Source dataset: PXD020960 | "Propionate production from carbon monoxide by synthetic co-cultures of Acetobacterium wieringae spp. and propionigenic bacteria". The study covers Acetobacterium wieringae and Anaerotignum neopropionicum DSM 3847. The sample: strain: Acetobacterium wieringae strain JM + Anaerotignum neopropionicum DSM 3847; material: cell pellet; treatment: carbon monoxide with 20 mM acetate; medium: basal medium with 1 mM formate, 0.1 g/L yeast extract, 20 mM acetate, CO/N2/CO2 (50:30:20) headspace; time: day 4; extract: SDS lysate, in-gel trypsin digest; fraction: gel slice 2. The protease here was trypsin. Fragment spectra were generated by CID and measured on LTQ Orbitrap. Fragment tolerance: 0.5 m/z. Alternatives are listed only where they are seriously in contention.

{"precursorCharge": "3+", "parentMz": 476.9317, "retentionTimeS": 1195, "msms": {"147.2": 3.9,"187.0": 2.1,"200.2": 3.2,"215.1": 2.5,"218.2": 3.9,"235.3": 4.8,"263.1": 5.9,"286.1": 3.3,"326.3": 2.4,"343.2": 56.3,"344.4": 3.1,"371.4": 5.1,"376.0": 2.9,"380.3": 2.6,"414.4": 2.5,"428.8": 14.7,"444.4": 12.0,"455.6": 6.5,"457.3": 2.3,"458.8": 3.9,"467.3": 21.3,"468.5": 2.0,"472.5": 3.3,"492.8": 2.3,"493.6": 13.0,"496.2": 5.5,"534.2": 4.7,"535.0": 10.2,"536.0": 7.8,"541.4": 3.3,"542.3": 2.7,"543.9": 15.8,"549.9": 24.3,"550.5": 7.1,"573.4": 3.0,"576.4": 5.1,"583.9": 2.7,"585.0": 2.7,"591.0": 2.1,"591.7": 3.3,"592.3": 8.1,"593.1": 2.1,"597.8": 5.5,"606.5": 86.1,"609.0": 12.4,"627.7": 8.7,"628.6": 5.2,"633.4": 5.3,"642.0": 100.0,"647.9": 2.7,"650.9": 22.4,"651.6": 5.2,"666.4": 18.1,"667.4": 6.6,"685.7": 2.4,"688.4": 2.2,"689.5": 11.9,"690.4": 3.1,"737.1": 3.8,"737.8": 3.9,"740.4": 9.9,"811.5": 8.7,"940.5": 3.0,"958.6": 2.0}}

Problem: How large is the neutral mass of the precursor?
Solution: By the relation M = (m/z − 1.00728) × 3, M is 1427.773 Da.

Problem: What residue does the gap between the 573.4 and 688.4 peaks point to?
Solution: The peaks are 115.0 apart, matching aspartate (D) with residue mass 115.0.

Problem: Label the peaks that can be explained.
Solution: 642.0 -> b11²⁺; 606.5 -> b10²⁺; 343.2 -> b3; 549.9 -> b9²⁺; 543.9 -> y9²⁺; 428.8 -> b7²⁺; 493.6 -> b8²⁺; 444.4 -> y4; 535.0 -> y9-H2O²⁺; 592.3 -> y10-H2O²⁺; 371.4 -> b6²⁺; 147.2 -> y1; 218.2 -> y2; 573.4 -> y5; 688.4 -> y6

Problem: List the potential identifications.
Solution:
1. RADEIRDELLAK | secure, 99%

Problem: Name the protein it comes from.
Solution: Cysteine--tRNA ligase (cysS, A0A1F2PLE6, Acetobacterium wieringae), residues 438 to 449.

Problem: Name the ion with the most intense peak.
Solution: Ion: b11²⁺. m/z: 642.0. Corresponds to the first 11 residues (RADEIRDELLA), charge 2+.

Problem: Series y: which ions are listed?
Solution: y1, y2, y4, y5, y6 and y9.

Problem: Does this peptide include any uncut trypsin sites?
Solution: The missed-cleavage count is 2, with no cut after R1 and R6.